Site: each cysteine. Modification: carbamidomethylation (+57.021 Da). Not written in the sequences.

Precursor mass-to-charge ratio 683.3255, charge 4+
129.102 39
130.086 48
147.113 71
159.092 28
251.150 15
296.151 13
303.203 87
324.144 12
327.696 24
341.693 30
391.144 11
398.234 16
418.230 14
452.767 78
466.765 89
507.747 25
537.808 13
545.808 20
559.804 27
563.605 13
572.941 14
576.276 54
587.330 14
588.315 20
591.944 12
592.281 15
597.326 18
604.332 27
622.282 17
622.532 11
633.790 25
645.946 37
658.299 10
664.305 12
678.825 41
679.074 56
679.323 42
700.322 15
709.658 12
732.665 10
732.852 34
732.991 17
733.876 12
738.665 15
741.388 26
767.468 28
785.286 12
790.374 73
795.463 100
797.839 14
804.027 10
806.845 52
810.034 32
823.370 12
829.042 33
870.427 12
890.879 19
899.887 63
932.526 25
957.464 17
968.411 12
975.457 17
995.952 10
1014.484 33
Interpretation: LRQFHLHWGSSDDHGSEHSVDGVK
Match confidence: 99%
Modified residues: none; Elemental formula: C118H172N38O38; Precursor error: +1.3 ppm; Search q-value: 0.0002; Protein: Carbonic anhydrase 3 (CA3, Q3SZX4); Residues: 90-113; Observed mass: 2729.273 Da
Explained peaks:
147.113 → y1
303.203 → y3
418.230 → y4
604.332 → y6
741.388 → y7
870.427 → y8
957.464 → y9
1014.484 → y10
507.747 → y10^2
576.276 → y11^2
633.790 → y12^2
806.845 → y16^2
899.887 → y17^2
968.411 → y18^2
645.946 → y18^3
341.693 → b5^2
795.463 → b6
398.234 → b6^2
932.526 → b7
466.765 → b7^2
559.804 → b8^2
588.315 → b9^2
790.374 → b13^2
572.941 → b14^3
591.944 → b15^3
709.658 → b18^3
738.665 → b19^3
810.034 → b21^3
829.042 → b22^3
129.102 → y1-18
130.086 → y1-17
797.839 → y16-18^2
890.879 → y17-18^2
767.468 → a6
678.825 → parent-18^4
679.074 → parent-17^4
251.150 → int(HL)
296.151 → int(HW-28)
324.144 → int(HW)
159.092 → W immonium
592.281 → b15^3 isotope
679.323 → parent-17^4 isotope

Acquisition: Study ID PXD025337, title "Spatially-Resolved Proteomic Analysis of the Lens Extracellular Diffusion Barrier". The specimen is from Bos taurus. Protease for the digest: trypsin. Instrument: Q Exactive Plus (fragmentation by HCD).